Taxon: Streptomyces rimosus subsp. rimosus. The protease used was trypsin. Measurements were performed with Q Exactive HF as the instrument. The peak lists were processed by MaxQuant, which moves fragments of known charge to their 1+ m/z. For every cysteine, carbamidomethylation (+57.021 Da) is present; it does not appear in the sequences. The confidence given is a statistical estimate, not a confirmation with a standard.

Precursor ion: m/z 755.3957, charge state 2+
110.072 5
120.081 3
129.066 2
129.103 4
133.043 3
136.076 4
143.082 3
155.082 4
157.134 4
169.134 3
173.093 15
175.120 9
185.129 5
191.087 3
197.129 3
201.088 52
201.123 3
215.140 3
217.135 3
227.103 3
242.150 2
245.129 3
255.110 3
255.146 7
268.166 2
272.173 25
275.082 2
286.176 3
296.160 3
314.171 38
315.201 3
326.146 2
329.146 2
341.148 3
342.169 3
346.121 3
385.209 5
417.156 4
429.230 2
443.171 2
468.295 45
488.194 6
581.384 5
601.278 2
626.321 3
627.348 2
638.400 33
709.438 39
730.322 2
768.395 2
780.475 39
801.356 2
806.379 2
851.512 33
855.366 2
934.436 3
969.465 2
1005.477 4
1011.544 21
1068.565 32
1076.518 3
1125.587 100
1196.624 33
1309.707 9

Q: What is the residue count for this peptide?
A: Residues: 16.

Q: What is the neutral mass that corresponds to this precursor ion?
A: The expression (m/z − 1.00728) × 2 evaluates to 1508.777 Da.

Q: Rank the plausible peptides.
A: AELAGGCAAAGLPVPR
How sure: confident, 99%

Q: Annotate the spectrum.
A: y1 +R 175.120; y2 +P 272.173; y4 +PV 468.295; y5 +L 581.384; y6 +G 638.400; y7 +A 709.438; y8 +A 780.475; y9 +A 851.512; y10 +C 1011.544; y11 +G 1068.565; y12 +G 1125.587; y13 +A 1196.624; y14 +L 1309.707; b2 +AE 201.088; b3 +L 314.171; b4 +A 385.209; b8 730.322; b9 +A 801.356; y2-NH3 255.146; b3-H2O 296.160; a2 173.093; a3 286.176; internal AG 129.066; internal AA 143.082; internal LA-CO 157.134; internal PV-CO 169.134; internal LA 185.129; internal PV 197.129; internal LAG 242.150; internal GLP 268.166; internal GGC 275.082; internal AGGC 346.121; imm C(cam) 133.043

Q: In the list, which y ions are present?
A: y1, y2, y4, y5, y6, y7, y8, y9, y10, y11, y12, y13 and y14.

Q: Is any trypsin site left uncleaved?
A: There are none.